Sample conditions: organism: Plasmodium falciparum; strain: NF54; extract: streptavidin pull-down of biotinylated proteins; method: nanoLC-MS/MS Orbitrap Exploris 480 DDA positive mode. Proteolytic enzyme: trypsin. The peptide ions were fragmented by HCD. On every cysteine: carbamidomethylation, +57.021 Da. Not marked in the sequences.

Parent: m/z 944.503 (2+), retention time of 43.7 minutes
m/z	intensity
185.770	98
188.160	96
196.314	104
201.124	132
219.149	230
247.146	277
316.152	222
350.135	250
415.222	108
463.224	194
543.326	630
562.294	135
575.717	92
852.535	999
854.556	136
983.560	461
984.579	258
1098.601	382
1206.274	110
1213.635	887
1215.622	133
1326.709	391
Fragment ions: 543.33 = y5, 852.54 = y8 +PVL, 983.56 = y9 +M, 1098.60 = y10 +D, 1213.64 = y11 +D, 1326.71 = y12 +I, 247.15 = b2 +VF, 562.29 = b5 +SDL, 219.15 = a2, 316.15 = internal-SDL, 350.14 = internal-FSD, 463.22 = internal-FSDL
What it could be:
#1 VFSDLIDDMPVLPTGIR (strong)
Mods: none; Elemental formula: C85H138N20O26S; Calculated monoisotopic mass: 1886.9812 Da; Bond coverage: 7 of 16; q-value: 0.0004; Precursor neutral mass: 1886.991 Da